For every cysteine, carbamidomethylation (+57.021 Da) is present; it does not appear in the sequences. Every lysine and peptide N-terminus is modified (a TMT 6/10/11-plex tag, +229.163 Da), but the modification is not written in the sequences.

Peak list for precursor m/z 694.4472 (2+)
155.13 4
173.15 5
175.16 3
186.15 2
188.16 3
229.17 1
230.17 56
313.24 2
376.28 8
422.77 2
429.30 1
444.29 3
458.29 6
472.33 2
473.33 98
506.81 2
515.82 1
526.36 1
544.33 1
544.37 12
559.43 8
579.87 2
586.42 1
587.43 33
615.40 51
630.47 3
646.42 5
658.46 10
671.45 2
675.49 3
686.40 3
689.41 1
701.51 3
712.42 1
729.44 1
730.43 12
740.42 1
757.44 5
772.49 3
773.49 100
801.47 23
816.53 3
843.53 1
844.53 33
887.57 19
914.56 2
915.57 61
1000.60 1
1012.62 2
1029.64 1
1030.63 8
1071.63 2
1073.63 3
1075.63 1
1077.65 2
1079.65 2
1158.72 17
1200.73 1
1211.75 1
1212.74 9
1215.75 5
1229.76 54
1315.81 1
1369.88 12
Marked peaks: y1 (376.28); y2 (473.33); y3 (544.37); y4 (615.40); y5 (730.43); y6 (801.47); b1 (587.43); b2 (658.46); b3 (773.49); b4 (844.53); b4²⁺ (422.77); b5 (915.57); b5²⁺ (458.29); b6 (1012.62); b6²⁺ (506.81); y3-H2O (526.36); y5-H2O (712.42); a1 (559.43); a2 (630.47); a4 (816.53); a5 (887.57); whole tag (230.17)
Match: KADAAPK
Certainty: secure
Chemical formula: C54[13C]12H113N12[15N]3O16; Calculated mass: 1386.8803 Da; Share of listed intensity explained: 75%; Protein match: Large ribosomal subunit protein uL3 (rplC, P60448); Residues: 79-85; Species: Staphylococcus aureus; Measured neutral mass: 1386.880 Da

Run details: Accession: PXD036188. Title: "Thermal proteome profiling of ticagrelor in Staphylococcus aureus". Sample: Staphylococcus aureus. Experimental condition: tmt mix: ticagrelor doses and temperatures (2D thermal proteome profiling). Cleaved with trypsin. The instrument used was Q Exactive.